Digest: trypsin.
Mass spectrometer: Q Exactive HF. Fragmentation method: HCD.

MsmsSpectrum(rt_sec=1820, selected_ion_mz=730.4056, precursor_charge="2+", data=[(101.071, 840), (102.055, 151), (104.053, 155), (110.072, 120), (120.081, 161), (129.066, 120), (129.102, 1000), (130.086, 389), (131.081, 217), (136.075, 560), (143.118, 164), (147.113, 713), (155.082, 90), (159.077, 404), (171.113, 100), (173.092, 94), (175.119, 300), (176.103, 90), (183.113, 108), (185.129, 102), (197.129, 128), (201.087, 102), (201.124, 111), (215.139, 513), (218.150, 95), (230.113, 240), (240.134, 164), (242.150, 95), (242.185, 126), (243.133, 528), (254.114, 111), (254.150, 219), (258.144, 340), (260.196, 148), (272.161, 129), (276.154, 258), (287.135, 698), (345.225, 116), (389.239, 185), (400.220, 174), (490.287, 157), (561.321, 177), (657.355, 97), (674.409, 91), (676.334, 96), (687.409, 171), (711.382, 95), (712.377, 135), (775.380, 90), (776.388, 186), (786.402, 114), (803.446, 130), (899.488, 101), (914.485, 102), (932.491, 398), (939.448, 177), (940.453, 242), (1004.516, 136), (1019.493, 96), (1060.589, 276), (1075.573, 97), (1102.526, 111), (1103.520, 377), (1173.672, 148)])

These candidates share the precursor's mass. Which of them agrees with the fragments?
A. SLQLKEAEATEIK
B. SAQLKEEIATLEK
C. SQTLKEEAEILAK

Answer: B
Matching b and y ions: 8 for A, 16 for B and 3 for C.

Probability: 99%
Peak annotations: 101.071 imm(Q); 102.055 imm(E); 129.102 y1-18; 130.086 y1-17; 131.081 a2; 147.113 y1; 159.077 b2; 258.144 y2-18; 276.154 y2; 287.135 b3; 389.239 y3; 400.220 b4; 490.287 y4; 561.321 y5; 657.355 b6; 674.409 y6; 786.402 b7; 803.446 y7; 899.488 b8; 914.485 y8-18; 932.491 y8; 1060.589 y9; 1173.672 y10